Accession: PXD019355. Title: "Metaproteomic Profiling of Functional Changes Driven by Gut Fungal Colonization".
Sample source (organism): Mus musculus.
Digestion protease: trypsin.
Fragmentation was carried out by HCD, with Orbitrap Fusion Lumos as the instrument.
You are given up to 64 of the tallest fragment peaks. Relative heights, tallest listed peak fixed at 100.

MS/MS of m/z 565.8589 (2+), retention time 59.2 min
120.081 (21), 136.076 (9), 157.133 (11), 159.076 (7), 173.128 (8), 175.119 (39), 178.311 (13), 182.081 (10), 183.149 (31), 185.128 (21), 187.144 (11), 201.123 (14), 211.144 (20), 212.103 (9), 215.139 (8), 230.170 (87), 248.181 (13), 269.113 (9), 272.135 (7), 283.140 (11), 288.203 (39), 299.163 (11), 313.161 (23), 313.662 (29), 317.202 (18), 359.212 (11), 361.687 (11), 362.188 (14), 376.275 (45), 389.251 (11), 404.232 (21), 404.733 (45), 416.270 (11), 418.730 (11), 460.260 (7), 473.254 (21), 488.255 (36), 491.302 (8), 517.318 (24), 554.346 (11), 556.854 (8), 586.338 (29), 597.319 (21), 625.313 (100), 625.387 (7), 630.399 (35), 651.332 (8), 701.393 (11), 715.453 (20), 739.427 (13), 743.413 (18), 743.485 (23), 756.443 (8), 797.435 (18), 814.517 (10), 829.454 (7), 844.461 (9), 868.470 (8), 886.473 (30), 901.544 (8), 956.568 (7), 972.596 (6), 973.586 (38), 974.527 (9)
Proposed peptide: [+229.1629]-SSIIIVNR, high, 98%
Modified residues: a TMT 6/10/11-plex tag on the N-terminus
Molecular formula: C47[13C]4H92N13[15N]O14
Precursor mass error: +0.9 ppm
Share of listed intensity explained: 22%
Protein match: 2-hydroxyacyl-CoA lyase 2 (Ilvbl, Q8BU33)
Residues the ladder does not order: V6-N7
Ions assigned: 175.119 is y1+ | 230.170 is tag ion | 272.135 is y2-NH3+ | 317.202 is b1+ | 404.232 is b2+ | 517.318 is b3+ | 556.854 is p-H2O++ | 630.399 is b4+ | 743.485 is b5+ | 814.517 is y7+